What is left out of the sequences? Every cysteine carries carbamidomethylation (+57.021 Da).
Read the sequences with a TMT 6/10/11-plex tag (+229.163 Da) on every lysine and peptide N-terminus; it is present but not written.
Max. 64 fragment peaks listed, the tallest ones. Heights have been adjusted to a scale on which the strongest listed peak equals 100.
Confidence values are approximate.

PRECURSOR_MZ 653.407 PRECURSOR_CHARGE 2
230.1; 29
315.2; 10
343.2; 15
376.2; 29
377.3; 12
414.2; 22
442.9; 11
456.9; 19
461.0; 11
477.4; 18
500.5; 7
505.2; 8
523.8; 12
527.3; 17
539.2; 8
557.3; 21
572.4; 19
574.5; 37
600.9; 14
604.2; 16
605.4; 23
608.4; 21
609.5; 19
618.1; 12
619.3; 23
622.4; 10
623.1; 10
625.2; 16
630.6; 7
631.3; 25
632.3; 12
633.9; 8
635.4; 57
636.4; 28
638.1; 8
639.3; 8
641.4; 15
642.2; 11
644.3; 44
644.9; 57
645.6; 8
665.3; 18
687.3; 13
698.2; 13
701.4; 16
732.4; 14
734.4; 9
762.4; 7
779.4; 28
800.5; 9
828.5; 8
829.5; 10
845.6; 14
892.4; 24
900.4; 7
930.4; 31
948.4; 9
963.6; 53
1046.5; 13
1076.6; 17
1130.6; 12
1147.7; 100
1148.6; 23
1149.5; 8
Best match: IALNGMTK
Confidence: 99%
Modifications: only the fixed ones | Formula: C52[13C]8H106N12[15N]2O15S | Calculated mass: 1304.7892 Da | Protein match: Altronate oxidoreductase (uxaB, P0A6L8) | Residues the ladder does not order: none
Labelled peaks:
* 376.2 = y1 +K
* 477.4 = y2 +T
* 608.4 = y3 +M
* 665.3 = y4 +G
* 779.4 = y5 +N
* 892.4 = y6 +L
* 963.6 = y7 +A
* 343.2 = b1 +I
* 414.2 = b2 +A
* 527.3 = b3 +L
* 641.4 = b4 +N
* 698.2 = b5 +G
* 829.5 = b6 +M
* 930.4 = b7 +T
* 762.4 = y5-NH3
* 315.2 = a1
* 644.3 = precursor-H2O(2+)

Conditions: The biological material was derived from Escherichia coli. Experimental condition: strain: DH5-alpha; material: cell lysate digest; medium: LB broth. Enzymatic digestion was performed using trypsin. Mass spectrometer Orbitrap Fusion, fragmentation CID. Fragment masses are of low resolution, good to about 0.5 m/z.